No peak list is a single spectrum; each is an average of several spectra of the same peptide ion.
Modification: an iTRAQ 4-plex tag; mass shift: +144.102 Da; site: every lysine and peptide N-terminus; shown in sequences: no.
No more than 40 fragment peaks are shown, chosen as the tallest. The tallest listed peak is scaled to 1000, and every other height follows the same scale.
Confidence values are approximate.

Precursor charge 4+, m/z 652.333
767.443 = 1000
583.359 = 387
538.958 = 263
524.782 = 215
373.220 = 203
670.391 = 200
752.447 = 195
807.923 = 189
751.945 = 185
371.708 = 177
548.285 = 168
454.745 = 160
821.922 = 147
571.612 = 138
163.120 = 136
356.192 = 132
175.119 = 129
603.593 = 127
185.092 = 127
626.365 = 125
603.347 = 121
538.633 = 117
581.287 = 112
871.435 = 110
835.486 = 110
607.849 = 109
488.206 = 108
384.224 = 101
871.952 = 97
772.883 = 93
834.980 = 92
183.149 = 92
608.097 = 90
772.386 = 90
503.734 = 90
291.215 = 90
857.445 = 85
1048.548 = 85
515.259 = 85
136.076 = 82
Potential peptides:
1. TRDRS(ph)PS(ph)PLRGNVVPSPLPTR: 85%
2. T(ph)RDRSPS(ph)PLRGNVVPSPLPTR: 5%
Modified residues: phosphorylation on S5 and phosphorylation on S7
Intensity explained: 54%
Backbone bonds with an ion: 6 of 20
Protein match: Calcium-regulated heat stable protein 1 (Carhsp1, Q9CR86)
Location: 27-47
Stretches of unproven order: T1-S7, P8-V14, P17-L18, P19-T20
Matched peaks (top candidate): 175.119 is y1, 185.092 is internal PS, 356.192 is y3-NH3, 371.708 is b5-H3PO4^2+, 373.220 is y3, 384.224 is y7^2+, 503.734 is b7-H3PO4^2+, 583.359 is y5, 670.391 is y6, 751.945 is y14^2+, 752.447 is y14^2+ isotope, 767.443 is y7, 772.386 is b12-H3PO4^2+, 772.883 is b12-H3PO4^2+ isotope, 821.922 is b13-H3PO4^2+, 834.980 is y16-H3PO4^2+, 835.486 is y16-H3PO4^2+ isotope

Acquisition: Sample organism: Mus musculus. Acquired with HCD fragmentation.